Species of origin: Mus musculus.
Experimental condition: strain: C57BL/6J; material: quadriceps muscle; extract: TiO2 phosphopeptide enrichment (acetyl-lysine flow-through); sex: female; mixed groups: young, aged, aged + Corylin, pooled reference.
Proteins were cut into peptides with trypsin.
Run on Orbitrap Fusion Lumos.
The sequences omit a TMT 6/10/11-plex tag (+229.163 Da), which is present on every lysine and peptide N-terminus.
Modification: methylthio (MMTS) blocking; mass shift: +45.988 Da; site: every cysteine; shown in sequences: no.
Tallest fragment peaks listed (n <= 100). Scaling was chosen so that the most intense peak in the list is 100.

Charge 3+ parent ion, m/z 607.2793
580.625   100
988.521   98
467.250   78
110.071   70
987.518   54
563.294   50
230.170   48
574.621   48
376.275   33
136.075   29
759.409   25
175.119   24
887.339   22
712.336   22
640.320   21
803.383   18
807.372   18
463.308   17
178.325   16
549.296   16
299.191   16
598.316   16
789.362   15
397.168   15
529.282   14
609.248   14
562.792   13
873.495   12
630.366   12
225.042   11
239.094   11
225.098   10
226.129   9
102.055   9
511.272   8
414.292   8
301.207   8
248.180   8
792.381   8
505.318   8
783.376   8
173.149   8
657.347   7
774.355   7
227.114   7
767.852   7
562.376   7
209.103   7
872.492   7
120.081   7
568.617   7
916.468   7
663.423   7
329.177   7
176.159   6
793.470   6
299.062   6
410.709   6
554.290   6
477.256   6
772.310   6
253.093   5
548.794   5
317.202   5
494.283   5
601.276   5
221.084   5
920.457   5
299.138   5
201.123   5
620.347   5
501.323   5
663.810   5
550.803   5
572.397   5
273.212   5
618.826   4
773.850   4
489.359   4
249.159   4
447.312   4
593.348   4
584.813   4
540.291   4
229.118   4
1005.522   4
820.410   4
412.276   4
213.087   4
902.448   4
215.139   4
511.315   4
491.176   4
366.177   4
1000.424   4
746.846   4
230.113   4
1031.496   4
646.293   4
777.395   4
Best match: S[+79.9663]PDYDLYYYRR, probability 99%
Elemental formula: C78[13C]4H116N18[15N]O26P
Theoretical neutral mass: 1818.8181 Da
Bonds covered: 9 of 10
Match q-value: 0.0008
Protein: Titin (Ttn, A2ASS6)
Position in protein: 33861-33871
Organism: Mus musculus
Fragment assignments: 136.08: immonium Y, 175.12: y1, 230.17: whole tag, 329.18: y4++, 397.17: b1, 410.71: y5++, 467.25: y6++, 477.26: y3-NH3, 491.18: internal PDYD, 494.28: y3, 511.27: b3-H3PO4, 574.62: parent-H3PO4+++, 601.28: parent-H2O+++, 609.25: b3, 640.32: y4-NH3, 657.35: y4, 663.81: y9++, 712.34: y10++, 772.31: b4, 789.36: b5-H3PO4, 803.38: y5-NH3, 820.41: y5, 887.34: b5, 902.45: b6-H3PO4, 916.47: y6-NH3, 1000.42: b6, 1031.50: y7-NH3